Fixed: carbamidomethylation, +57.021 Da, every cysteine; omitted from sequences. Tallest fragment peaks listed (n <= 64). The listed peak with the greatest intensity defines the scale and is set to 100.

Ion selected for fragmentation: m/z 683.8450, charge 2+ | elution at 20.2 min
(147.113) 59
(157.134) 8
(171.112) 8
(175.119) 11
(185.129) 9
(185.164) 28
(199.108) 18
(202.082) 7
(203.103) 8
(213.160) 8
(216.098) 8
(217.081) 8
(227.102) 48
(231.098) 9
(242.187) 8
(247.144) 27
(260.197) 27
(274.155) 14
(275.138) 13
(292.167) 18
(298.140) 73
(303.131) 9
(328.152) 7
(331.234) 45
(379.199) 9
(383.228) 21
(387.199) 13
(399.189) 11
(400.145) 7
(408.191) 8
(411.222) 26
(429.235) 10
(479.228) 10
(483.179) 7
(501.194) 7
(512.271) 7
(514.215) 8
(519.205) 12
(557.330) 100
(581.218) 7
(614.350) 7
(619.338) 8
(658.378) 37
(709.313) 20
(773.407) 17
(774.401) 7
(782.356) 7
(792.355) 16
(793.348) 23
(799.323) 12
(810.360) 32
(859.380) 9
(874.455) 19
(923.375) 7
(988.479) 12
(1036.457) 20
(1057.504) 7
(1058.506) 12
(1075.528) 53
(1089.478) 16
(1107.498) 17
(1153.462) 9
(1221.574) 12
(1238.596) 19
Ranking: {"KYSNTDTPEALK": "99%"}
PTMs: none; Chemical formula: C59H95N15O22; Calculated monoisotopic mass: 1365.6776 Da; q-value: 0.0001; Protein's organism: Madurella mycetomatis; Observed mass: 1365.675 Da; Order not shown by the fragments: P8-E9
Peaks accounted for: y1+ = 147.11, internal AL-CO = 157.13, internal TP-CO = 171.11, internal AL = 185.13, internal TP = 199.11, internal SN = 202.08, internal NT = 216.10, internal TD = 217.08, internal PE = 227.10, y2-H2O+ = 242.19, y2+ = 260.20, b2-H2O+ = 274.16, b2-NH3+ = 275.14, b2+ = 292.17, internal PEA = 298.14, internal SNT = 303.13, internal TPE = 328.15, y3+ = 331.23, b3+ = 379.20, y7++ = 387.20, internal TPEA = 399.19, internal PEAL = 411.22, y5+ = 557.33, y6+ = 658.38, b6+ = 709.31, y7+ = 773.41, b7-H2O+ = 792.36, b7-NH3+ = 793.35, b7+ = 810.36, y8+ = 874.46, y9+ = 988.48, b9+ = 1036.46, y10-H2O+ = 1057.50, y10-NH3+ = 1058.51, y10+ = 1075.53, b10-H2O+ = 1089.48, b10+ = 1107.50, y11-NH3+ = 1221.57, y11+ = 1238.60

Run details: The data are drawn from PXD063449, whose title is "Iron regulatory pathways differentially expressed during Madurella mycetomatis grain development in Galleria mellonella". In terms of species, the sample is from Madurella mycetomatis. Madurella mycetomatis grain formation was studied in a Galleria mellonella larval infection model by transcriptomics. The sample: strain: MM55; material: mycelia; treatment: iron limitation; time: 7 days; medium: iron-deplete yeast nitrogen base with glucose and glutamine, pH 6.5; extract: SDS lysate, FASP tryptic digest. Digestion: trypsin. Fragmentation was carried out by HCD, with Q Exactive as the instrument.